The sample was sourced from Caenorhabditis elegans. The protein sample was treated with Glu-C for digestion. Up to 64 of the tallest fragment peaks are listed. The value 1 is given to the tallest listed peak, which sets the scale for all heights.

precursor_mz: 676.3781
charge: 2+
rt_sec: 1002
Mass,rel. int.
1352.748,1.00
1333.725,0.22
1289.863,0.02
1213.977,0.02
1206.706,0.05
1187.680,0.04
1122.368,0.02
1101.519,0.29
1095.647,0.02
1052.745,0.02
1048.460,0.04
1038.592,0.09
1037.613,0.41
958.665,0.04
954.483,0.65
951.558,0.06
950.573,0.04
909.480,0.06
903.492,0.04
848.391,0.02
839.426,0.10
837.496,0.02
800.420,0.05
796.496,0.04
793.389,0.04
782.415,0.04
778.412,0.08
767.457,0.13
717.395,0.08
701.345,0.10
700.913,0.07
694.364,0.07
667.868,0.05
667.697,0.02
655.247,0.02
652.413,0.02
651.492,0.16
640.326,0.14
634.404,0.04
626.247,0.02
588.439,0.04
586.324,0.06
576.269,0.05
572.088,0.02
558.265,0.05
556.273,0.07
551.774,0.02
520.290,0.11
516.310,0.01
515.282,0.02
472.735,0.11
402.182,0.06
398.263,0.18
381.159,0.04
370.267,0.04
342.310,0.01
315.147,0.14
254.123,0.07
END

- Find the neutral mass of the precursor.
  That works out to 1350.742 Da: (m/z − 1.00728) × 2.

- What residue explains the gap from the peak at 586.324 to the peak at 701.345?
  The gap is 115.021, which matches aspartate (D), residue mass 115.027.

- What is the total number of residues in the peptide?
  It has 14 residues.

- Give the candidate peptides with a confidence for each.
  GKVLPGVDALSPAQ
P(correct): 99%

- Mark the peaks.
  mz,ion
515.282,y5
586.324,y6
701.345,y7
800.420,y8
954.483,y10
837.496,b9
950.573,b10
1037.613,b11
782.415,y8-H2O
839.426,y9-H2O
634.404,b7-NH3
1187.680,b13-H2O
667.868,parent-NH3++

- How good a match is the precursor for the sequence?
  The m/z should be 676.3826 in theory, so the error is -6.7 ppm.